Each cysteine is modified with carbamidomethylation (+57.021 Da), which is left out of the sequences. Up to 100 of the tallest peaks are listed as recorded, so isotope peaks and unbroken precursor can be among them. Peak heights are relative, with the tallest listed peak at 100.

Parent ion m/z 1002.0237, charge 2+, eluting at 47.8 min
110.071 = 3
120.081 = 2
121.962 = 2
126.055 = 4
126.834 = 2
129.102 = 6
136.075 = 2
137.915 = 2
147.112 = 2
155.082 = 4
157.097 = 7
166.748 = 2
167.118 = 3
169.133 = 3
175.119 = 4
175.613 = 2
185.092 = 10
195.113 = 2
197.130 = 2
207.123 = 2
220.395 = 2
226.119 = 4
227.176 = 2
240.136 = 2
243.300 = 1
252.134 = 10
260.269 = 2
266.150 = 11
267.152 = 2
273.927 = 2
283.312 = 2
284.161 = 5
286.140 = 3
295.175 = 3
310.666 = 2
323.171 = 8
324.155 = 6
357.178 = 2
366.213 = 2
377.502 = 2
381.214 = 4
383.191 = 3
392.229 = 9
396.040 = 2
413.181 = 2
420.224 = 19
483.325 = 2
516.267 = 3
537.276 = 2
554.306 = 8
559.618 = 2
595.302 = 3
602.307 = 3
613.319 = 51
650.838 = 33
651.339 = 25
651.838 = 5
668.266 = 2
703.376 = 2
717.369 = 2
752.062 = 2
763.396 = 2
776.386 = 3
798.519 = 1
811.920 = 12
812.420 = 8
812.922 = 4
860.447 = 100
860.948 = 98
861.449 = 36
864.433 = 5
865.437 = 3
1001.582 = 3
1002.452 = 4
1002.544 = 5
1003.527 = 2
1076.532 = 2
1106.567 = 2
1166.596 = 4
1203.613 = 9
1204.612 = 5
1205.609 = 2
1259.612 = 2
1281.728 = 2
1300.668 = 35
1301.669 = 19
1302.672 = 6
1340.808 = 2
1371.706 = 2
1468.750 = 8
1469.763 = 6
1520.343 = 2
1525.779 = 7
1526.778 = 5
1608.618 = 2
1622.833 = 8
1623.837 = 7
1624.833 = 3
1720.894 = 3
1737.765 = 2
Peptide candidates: {"SPVPPGPAPPLQ(+0.98)FYPQGPR": 0.99}
Calculated mass: 2002.0312 Da
Precursor mass error: +0.8 ppm
Bond coverage: 13 of 18
From protein: Amine oxidase [copper-containing] 3 (AOC3, Q16853)
Taxon: Homo sapiens
Precursor neutral mass: 2002.033 Da
Annotation: 120.081 F immonium, 136.075 Y immonium, 155.082 int(PG), 157.097 a2, 167.118 int(PP-CO), 169.133 int(PV-CO), 175.119 y1, 185.092 b2, 195.113 int(PP), 197.130 int(PV), 226.119 int(PQ), 252.134 int(PPG), 266.150 b3-H2O, 267.152 b3-H2O 13C, 284.161 b3, 323.171 int(PGPA), 381.214 b4, 420.224 int(PPGPA), 537.276 y5-NH3, 554.306 y5, 602.307 y10++, 650.838 y11++, 651.339 y11++ 13C, 651.838 y11++ 13C2, 703.376 b8, 717.369 y6, 763.396 y14++, 811.920 y15++, 812.420 y15++ 13C, 812.922 y15++ 13C2, 860.447 y16++, 860.948 y16++ 13C, 861.449 y16++ 13C2, 864.433 y7, 865.437 y7 13C, 1106.567 y9, 1203.613 y10, 1204.612 y10 13C, 1205.609 y10 13C2, 1300.668 y11, 1301.669 y11 13C, 1302.672 y11 13C2, 1371.706 y12, 1468.750 y13, 1469.763 y13 13C, 1525.779 y14, 1526.778 y14 13C, 1622.833 y15, 1623.837 y15 13C, 1624.833 y15 13C2

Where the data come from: The sample under study is from Homo sapiens. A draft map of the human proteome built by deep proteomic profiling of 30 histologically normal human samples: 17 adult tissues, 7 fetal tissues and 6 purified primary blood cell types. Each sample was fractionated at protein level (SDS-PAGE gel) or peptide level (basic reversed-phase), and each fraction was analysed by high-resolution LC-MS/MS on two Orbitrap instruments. Conditions of this sample: clinical group: histologically normal; time: adult; material: lung; extract: basic reversed-phase peptide fractionation; method: basic reversed-phase fractionation, LTQ Orbitrap Velos; fraction: 15. The sample was digested using trypsin. The technique used to fragment the peptides was HCD.